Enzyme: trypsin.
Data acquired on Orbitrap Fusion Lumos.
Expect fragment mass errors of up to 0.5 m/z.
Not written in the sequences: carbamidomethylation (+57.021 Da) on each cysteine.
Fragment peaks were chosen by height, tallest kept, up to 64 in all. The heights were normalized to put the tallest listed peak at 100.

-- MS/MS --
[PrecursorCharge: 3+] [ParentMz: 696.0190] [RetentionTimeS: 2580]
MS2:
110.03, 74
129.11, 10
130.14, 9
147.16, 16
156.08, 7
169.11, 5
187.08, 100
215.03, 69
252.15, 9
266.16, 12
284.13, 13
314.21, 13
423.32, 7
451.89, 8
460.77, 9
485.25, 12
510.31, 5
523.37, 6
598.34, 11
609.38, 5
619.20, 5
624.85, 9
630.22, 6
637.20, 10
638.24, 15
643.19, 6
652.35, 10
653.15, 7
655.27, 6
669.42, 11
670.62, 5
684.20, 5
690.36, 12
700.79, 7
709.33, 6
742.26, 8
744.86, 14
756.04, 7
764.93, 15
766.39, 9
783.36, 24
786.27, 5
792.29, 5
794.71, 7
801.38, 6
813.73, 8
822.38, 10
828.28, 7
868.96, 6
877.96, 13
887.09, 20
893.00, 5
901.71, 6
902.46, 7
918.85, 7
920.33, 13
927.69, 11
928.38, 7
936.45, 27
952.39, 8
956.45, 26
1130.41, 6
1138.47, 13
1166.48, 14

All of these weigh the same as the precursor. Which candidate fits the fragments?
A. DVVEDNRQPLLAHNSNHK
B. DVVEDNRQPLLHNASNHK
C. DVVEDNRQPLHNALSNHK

Option C: DVVEDNRQPLHNALSNHK.

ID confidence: confident
Fragment matches: 110.03 Imm-H | 129.11 y1-H2O+ | 147.16 y1+ | 187.08 a2+ | 215.03 b2+ | 266.16 y2-H2O+ | 284.13 y2+ | 314.21 b3+ | 460.77 y8++ | 485.25 y4+ | 598.34 y5+ | 624.85 y16+++ | 652.35 b11++ or y6-NH3+ | 655.27 b6-NH3+ | 669.42 y6+ | 670.62 y6+ iso1 | 690.36 parent-H2O+++ | 709.33 b12++ | 744.86 b13++ | 756.04 y13-H2O++ | 764.93 y13++ | 766.39 y7-NH3+ | 783.36 y7+ | 801.38 b14++ | 822.38 y14++ | 828.28 b7+ | 877.96 y15-H2O++ | 887.09 y15++ | 893.00 b16-H2O++ | 927.69 y16-H2O++ | 936.45 y16++ | 956.45 b8+ | 1166.48 b10+